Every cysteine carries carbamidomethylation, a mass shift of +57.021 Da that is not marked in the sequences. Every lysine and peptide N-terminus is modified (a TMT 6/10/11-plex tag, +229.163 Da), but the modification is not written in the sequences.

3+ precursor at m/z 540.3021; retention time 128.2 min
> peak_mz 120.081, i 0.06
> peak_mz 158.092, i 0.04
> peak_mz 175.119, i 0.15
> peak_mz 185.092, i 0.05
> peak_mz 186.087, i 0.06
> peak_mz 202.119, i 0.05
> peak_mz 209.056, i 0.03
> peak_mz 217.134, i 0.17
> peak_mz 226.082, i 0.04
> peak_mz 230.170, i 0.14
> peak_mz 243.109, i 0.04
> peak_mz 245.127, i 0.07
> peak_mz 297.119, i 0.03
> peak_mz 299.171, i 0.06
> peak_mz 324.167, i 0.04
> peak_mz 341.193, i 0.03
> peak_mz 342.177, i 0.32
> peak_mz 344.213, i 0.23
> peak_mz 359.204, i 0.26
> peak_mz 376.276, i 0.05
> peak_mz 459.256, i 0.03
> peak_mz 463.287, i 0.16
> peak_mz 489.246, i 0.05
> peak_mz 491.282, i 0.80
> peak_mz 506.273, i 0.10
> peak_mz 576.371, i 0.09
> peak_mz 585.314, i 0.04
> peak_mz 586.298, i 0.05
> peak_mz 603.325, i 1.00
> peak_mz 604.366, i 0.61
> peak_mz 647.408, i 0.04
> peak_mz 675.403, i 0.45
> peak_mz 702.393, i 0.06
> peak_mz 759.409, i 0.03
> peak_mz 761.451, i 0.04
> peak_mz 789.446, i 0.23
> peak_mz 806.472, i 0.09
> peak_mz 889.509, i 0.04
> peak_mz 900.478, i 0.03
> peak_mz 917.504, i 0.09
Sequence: NFLANQVPFPSR
Assignment confidence: high
Could also be: -
Formula: C72[13C]4H116N19[15N]O19
Mass error: +0.9 ppm
Organism: Sus scrofa
Neutral mass: 1617.884 Da
Order taken from the database: P10-S11
Assigned peaks:
mz,ion
120.081,imm F
158.092,y1-NH3
175.119,y1
185.092,int PS
186.087,int AN
230.170,cleaved tag
243.109,int NQ
245.127,y2-NH3
299.171,int LAN
341.193,y3-H2O
342.177,y3-NH3
344.213,b1
359.204,y3
463.287,a2
489.246,y4-NH3
491.282,b2
506.273,y4
576.371,a3
585.314,y5-H2O
586.298,y5-NH3
603.325,y5
604.366,b3
647.408,a4
675.403,b4
702.393,y6
761.451,a5
789.446,b5
889.509,a6
900.478,b6-NH3
917.504,b6

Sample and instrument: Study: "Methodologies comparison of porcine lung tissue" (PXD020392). Organism(s): Sus scrofa domesticus. The sample: material: lung tissue; tmt mix: control and hydrogen sulfide inhalation lung samples; fraction: fraction 4. Protease used: trypsin. Fragmentation: HCD; instrument: Orbitrap Fusion Lumos.